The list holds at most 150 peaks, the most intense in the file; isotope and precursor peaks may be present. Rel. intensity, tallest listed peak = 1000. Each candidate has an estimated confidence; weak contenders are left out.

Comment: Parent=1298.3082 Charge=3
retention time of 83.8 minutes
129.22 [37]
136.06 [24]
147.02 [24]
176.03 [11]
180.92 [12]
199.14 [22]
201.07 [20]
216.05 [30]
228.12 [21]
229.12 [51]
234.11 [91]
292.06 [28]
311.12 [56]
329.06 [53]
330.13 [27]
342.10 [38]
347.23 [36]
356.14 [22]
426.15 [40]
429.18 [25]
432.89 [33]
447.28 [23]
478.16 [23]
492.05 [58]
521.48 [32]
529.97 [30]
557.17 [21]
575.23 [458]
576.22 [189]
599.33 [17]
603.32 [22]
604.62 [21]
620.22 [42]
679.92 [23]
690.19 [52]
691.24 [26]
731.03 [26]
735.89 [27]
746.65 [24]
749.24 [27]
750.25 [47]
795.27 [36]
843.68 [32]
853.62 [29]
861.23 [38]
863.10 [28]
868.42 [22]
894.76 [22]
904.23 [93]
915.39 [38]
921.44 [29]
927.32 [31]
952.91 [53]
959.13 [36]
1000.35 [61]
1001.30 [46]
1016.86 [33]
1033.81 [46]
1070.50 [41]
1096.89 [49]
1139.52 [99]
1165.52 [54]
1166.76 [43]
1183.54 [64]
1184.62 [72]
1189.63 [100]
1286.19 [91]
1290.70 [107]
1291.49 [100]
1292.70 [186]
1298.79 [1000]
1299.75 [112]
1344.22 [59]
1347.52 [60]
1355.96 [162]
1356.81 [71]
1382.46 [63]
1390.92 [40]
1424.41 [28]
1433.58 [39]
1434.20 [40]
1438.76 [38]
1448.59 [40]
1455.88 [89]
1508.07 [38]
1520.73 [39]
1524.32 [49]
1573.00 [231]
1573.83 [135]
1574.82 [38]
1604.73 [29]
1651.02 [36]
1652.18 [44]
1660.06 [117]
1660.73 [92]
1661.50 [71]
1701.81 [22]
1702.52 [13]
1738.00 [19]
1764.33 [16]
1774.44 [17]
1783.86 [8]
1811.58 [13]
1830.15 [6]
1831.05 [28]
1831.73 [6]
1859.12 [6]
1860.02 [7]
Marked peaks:
- y1-H2O, 129.22
- Imm-Y, 136.06
- y1, 147.02
- b2, 201.07
- y2-H2O, 216.05
- y2, 234.11
- b3-H2O, 311.12
- b3, 329.06
- y3, 347.23
- y4, 478.16
- y5, 575.23
- y5+i, 576.22
- b5-NH3, 603.32
- b5, 620.22
- y6, 690.19
- y6+i, 691.24
- b6, 749.24
- b16²⁺ or y25³⁺, 904.23
- y16²⁺, 915.39
- y8, 1000.35
- y8+i, 1001.30
- b9, 1070.50
- b20²⁺, 1096.89
- b31³⁺, 1139.52
- b10-H2O, 1165.52
- b10, 1183.54
- b22²⁺, 1189.63
- b24²⁺, 1290.70
- prec-H2O³⁺, 1292.70
- b25²⁺, 1347.52
- y25²⁺, 1355.96
- b26²⁺, 1390.92
- y27²⁺, 1455.88
- b28²⁺, 1520.73
- y28²⁺, 1524.32
- y29²⁺, 1573.00
- b30²⁺, 1660.06
- y15, 1701.81
Rank 1: LSQYQEPHSLPGVRVDSGIQEGSDISIFYDPMISK, very high, 99%
Molecular formula: C172H266N44O57S
Calculated monoisotopic mass: 3891.8989 Da
Share of listed intensity explained: 46%
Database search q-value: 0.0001
Protein: Propionyl-CoA carboxylase alpha chain, mitochondrial (pcca.L, A0A1L8HH71)
Protein positions: 413-447
Protein's organism: Xenopus laevis
Precursor neutral mass: 3891.903 Da

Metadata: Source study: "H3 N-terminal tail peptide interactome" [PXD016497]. organism=Xenopus laevis. Recorded for this sample: material: egg extract; extract: biotinylated H3.3 N-terminal tail peptide pull-down, streptavidin beads. Peptides were generated by digestion with trypsin. These are HCD spectra acquired on Orbitrap Fusion. Low-resolution MS/MS; allow 0.5 m/z on fragment masses.